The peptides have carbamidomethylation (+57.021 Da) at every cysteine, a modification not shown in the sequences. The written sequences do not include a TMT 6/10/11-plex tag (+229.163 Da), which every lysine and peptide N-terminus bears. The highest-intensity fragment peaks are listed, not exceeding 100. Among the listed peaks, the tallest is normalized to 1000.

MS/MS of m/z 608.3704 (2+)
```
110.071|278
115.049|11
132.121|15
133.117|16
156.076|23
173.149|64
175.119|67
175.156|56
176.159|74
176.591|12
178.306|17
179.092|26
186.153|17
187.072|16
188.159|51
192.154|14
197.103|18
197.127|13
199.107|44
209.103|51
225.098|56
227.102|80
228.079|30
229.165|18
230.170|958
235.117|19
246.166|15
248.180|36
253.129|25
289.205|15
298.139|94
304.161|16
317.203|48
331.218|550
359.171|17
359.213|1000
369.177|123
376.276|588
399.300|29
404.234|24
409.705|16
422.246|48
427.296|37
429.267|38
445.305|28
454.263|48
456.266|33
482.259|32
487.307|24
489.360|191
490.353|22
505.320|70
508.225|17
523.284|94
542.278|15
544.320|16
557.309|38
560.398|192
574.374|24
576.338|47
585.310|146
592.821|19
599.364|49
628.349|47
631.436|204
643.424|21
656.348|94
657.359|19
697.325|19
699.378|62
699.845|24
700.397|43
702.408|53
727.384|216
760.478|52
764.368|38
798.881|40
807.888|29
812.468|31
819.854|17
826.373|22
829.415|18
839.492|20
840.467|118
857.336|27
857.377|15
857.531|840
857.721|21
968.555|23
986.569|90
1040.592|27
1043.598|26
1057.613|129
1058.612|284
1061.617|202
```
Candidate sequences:
1) EPEAAIK: secure, 99%
Modified residues: only the fixed ones
Molecular formula: C49[13C]8H96N10[15N]2O16
Theoretical neutral mass: 1214.7276 Da
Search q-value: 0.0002
Source protein: DNA (cytosine-5)-methyltransferase 1 (Dnmt1, P13864)
Location: 1132-1138
Protein's organism: Mus musculus
Peak labels:
199.107  PE-CO internal
227.102  PE internal
230.170  tag ion
298.139  PEA internal
331.218  a1
359.213  b1
369.177  PEAA internal
376.276  y1
429.267  y6^2+
456.266  b2
482.259  PEAAI internal
489.360  y2
557.309  a3
560.398  y3
585.310  b3
599.364  precursor-H2O^2+
628.349  a4
631.436  y4
656.348  b4
727.384  b5
760.478  y5
812.468  a6
840.467  b6
857.531  y6

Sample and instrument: The study's record names Homo sapiens and Mus musculus. Sample details: method: TMT isobaric labelling, high pH reversed-phase fractionation, nanoLC-MS/MS DDA; fraction: fraction 7. Peptides were produced with trypsin as the protease. Method used for fragmentation: HCD.